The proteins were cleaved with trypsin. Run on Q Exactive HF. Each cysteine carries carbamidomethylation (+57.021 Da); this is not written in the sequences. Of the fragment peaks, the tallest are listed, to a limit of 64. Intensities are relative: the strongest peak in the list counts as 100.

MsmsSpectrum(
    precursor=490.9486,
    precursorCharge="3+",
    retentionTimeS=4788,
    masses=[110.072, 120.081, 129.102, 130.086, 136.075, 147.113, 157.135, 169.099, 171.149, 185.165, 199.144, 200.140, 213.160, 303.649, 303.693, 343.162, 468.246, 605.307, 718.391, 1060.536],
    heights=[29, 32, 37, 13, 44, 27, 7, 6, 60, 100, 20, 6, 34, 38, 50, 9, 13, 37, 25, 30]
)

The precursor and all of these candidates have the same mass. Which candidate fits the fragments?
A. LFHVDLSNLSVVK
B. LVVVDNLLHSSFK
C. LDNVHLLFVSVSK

B, sequence LVVVDNLLHSSFK. Matched b and y fragment ions: 1 for A, 6 for B and 2 for C.

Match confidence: firm
Fragment annotation: Imm-H (110.072); Imm-F (120.081); y(1)-H2O (129.102); y(1)-NH3 (130.086); y(1) (147.113); internal-VV-CO (171.149); a(2) (185.165); internal-VV (199.144); b(2) (213.160); internal-DNL (343.162); y(4) (468.246); y(5) (605.307); y(6) (718.391); y(9) (1060.536)